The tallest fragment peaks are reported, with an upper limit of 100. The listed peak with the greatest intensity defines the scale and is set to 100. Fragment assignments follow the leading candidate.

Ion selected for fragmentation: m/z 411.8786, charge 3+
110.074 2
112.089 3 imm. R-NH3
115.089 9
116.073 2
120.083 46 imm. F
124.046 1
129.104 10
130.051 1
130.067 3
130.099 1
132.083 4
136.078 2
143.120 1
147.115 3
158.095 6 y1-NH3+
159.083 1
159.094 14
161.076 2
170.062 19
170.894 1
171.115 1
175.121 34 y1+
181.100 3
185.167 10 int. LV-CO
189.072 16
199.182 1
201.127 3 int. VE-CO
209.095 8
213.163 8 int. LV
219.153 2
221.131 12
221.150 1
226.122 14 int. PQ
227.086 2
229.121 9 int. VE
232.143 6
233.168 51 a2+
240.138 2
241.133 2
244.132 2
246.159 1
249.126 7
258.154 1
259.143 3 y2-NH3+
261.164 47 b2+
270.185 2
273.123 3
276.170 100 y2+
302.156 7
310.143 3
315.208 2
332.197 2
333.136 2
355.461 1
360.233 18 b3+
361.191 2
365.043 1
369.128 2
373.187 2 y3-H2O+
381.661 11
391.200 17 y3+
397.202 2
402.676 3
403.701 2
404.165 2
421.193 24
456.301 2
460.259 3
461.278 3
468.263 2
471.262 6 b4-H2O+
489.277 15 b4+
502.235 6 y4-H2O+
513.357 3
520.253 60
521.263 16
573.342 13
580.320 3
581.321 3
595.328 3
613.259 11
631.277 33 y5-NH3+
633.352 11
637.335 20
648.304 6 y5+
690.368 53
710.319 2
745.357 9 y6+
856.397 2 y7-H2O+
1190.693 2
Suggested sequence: FLVEPQEDTR, confident
PTMs: none
Chemical formula: C54H84N14O19
Theoretical neutral mass: 1232.6037 Da
Error: +8.3 ppm
Backbone bonds with an ion: 7 of 9
From protein: Ubiquitin carboxyl-terminal hydrolase 11 (USP11, P51784)
Protein's organism: Homo sapiens
Order not shown by the fragments: F1-L2, Q6-E7

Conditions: Sample from Homo sapiens. Proteolysis was carried out with trypsin. Fragmentation: HCD.